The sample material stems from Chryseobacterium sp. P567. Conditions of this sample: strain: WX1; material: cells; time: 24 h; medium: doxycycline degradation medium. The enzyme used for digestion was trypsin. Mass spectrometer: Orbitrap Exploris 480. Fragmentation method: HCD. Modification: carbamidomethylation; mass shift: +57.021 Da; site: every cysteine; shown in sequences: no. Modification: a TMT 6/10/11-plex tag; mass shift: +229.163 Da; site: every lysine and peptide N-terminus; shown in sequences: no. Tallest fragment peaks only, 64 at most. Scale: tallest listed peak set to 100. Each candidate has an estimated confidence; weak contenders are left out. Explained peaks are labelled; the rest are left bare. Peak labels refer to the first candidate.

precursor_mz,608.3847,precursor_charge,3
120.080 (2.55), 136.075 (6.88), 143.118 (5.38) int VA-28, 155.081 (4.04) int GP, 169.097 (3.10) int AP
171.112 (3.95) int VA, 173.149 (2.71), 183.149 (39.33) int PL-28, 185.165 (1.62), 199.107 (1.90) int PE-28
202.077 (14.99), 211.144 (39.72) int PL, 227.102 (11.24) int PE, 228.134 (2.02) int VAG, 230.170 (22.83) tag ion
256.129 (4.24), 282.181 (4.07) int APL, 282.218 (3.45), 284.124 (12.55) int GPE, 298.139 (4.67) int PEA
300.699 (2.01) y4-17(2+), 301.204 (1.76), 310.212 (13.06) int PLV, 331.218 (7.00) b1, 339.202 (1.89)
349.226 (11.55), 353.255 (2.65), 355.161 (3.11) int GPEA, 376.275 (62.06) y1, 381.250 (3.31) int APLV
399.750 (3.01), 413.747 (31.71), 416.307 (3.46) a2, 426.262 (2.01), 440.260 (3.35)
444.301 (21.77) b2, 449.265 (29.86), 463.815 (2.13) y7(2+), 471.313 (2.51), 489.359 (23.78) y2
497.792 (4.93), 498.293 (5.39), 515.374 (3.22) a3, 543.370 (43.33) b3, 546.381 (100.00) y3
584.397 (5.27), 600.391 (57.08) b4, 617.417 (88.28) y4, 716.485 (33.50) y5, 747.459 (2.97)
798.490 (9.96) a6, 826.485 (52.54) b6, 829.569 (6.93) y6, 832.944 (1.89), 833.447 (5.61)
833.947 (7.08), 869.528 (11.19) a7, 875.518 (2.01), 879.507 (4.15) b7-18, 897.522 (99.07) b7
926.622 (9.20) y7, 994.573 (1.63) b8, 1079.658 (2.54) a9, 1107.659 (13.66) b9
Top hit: TIVGPEAPLVAGIK
ID confidence: moderate
Next best: TIVGPEAPLVAGLK (very low)
Measured neutral mass: 1822.132 Da